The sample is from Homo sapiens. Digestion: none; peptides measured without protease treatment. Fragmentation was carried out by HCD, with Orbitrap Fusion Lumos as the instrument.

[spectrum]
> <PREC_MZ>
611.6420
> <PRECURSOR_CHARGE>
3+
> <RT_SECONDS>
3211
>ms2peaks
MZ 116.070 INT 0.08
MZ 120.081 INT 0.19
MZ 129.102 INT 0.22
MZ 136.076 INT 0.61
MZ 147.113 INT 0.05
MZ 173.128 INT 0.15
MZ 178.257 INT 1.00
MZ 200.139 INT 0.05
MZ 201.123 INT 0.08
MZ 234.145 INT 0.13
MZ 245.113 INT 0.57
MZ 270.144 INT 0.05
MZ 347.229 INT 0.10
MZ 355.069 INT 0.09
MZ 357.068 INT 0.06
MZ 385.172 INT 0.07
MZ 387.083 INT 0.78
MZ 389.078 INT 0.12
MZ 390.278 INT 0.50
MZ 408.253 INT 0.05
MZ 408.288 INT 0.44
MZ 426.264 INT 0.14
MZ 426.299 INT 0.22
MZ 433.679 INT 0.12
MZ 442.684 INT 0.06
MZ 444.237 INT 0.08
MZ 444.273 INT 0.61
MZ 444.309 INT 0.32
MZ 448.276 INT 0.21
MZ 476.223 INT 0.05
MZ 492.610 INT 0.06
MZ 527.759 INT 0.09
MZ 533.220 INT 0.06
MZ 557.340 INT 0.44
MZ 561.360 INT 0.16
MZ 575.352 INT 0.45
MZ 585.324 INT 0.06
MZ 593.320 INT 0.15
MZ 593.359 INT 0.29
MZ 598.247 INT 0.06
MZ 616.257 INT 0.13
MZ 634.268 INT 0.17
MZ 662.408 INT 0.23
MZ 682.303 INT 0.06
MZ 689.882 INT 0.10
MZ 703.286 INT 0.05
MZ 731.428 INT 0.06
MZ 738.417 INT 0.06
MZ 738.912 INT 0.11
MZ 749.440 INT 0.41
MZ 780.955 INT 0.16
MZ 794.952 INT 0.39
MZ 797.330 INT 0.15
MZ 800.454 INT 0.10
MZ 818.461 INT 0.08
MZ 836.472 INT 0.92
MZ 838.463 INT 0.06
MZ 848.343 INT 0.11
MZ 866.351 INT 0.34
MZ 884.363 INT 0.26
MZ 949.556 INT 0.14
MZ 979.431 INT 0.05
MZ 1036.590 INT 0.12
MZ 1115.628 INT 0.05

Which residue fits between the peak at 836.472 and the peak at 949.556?
A residue mass of 113.084, that of leucine or isoleucine (L/I), matches the observed gap of 113.084.

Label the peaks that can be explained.
147.113 → y1
234.145 → y2
347.229 → y3
448.276 → y4
561.360 → y5
662.408 → y6
749.440 → y7
836.472 → y8
949.556 → y9
1036.590 → y10
533.220 → b5
634.268 → b6
797.330 → b7
884.363 → b8
442.684 → b8^2+
129.102 → y1-18
731.428 → y7-18
818.461 → y8-18
616.257 → b6-18
866.351 → b8-18
433.679 → b8-18^2+
979.431 → b9-18
136.076 → imm Y

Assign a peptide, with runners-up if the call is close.
DSKDSTYSLSSTLTLSK (0.99)